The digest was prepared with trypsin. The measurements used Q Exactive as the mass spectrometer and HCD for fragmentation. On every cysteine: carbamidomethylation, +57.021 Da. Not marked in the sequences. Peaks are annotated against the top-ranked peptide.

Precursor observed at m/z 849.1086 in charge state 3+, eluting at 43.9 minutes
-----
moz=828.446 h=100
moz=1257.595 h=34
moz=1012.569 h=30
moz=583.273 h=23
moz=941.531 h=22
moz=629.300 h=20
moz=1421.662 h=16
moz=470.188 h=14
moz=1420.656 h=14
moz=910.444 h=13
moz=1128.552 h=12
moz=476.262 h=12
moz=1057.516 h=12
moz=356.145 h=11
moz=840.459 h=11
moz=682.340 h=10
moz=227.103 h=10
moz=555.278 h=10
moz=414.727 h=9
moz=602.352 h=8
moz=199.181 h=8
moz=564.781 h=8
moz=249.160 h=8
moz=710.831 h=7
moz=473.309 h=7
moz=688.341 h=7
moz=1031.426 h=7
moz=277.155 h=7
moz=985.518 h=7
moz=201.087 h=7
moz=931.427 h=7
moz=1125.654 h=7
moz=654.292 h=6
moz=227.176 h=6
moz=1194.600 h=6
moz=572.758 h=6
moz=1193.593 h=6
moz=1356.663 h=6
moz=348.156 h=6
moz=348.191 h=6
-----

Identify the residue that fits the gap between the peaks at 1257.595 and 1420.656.
The separation is 163.061, consistent with tyrosine (Y) at residue mass 163.063.

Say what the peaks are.
473.309  y4
602.352  y5
828.446  y7
414.727  y7++
941.531  y8
1012.569  y9
1125.654  y10
227.176  b2
910.444  b9
1057.516  b10
1128.552  b11
564.781  b11++
1257.595  b12
629.300  b12++
1420.656  b13
710.831  b13++
1193.593  b12-CH4SO
1356.663  b13-CH4SO
199.181  a2
201.087  AE internal
227.103  PE internal
249.160  YI-CO internal
277.155  YI internal
348.156  FAE internal
348.191  YIA internal
356.145  PEE internal
470.188  PEEN internal
583.273  PEENL internal
682.340  PEENLV internal
1194.600  b12-CH4SO isotope
1421.662  b13 isotope

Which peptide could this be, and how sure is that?
* IIGVHM[+15.9949]DGAFAEYIAIPEENLVK (near certain)

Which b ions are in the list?
b2, b9, b10, b11, b12 and b13.

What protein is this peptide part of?
L-threonine 3-dehydrogenase (COPRO5265_1187, B5Y9P8, Coprothermobacter proteolyticus), residues 112 to 134.